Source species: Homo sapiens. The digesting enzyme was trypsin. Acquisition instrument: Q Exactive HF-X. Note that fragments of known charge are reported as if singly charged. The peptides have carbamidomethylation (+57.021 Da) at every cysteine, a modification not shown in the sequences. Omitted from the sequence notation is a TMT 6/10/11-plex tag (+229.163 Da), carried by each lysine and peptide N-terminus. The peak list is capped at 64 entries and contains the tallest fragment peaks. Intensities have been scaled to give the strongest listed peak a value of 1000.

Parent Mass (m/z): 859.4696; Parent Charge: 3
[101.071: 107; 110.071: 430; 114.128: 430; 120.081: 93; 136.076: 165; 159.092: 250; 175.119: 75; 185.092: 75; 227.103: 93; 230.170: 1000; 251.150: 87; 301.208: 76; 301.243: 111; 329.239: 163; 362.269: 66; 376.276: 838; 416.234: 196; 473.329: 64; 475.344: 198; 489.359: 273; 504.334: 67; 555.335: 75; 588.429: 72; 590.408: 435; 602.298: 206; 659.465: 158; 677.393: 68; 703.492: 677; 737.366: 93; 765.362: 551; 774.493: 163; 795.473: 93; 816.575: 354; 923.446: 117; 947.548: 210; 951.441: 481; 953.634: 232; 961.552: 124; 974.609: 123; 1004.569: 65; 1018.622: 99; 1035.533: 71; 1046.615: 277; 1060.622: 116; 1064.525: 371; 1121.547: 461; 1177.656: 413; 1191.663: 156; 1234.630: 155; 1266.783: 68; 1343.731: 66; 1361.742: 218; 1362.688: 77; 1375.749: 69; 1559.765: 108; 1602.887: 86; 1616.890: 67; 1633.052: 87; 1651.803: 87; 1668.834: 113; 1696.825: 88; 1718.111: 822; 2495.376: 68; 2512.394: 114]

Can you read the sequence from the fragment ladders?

The neutral mass is 2575.387 Da for the 3+ precursor at m/z 859.4696.

The y series is read from the C-terminus and starts from water plus a proton (19.018):
y1 376.276: +357.258 = K(+229.16)
y2 489.359: +113.083 = L/I
y3 590.408: +101.049 = T
y4 703.492: +113.084 = L/I
y5 816.575: +113.083 = L/I
y6 953.634: +137.059 = H
Remaining mass between the last y ion and MH+: 1622.76 = an unassigned stretch

For the b series, read from the N-terminus and start from a proton (1.007):
b1 301.208: +300.201 = A with the terminal +229.16
b2 416.234: +115.026 = D
b? 602.298: +186.064 = tentatively W, or A + D, or E + G, order unknown
b? 765.362: +163.064 = Y
b? 951.441: +186.079 = W
b? 1064.525: +113.084 = L/I
b? 1121.547: +57.022 = G
b? 1234.630: +113.083 = L/I
b? 1362.688: +128.058 = Q

Across the two ladders, b 1362.688 to the complement of y 953.634: 261.08 = tentatively C(+57.02) + T, or M(+15.99) + N, order unknown

From these steps alone: AD<186.064>YWLGLQ<261.08>HLLTLK. Mass does not tell L from I, so L stands for either.

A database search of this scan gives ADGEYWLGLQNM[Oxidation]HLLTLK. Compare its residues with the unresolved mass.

186.064 = GE (calculated 186.064)
261.08 = NM[Oxidation] (calculated 261.078)
The whole peptide comes to 2575.387 Da, against 2575.387 measured.

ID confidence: very strong, 99%
Fragment annotation: {"376.276": "y1 +K", "489.359": "y2 +L", "590.408": "y3 +T", "703.492": "y4 +L", "816.575": "y5 +L", "953.634": "y6 +H", "301.208": "b1 +A", "416.234": "b2 +D", "602.298": "b4 +GE", "765.362": "b5 +Y", "951.441": "b6 +W", "1064.525": "b7 +L", "1121.547": "b8 +G", "1234.630": "b9 +L", "1362.688": "b10 +Q", "1559.765": "b12-CH4SO", "1696.825": "b13-CH4SO", "737.366": "a5", "923.446": "a6", "251.150": "internal-HL", "101.071": "imm(Q)", "110.071": "imm(H)", "136.076": "imm(Y)", "159.092": "imm(W)", "230.170": "intact tag"}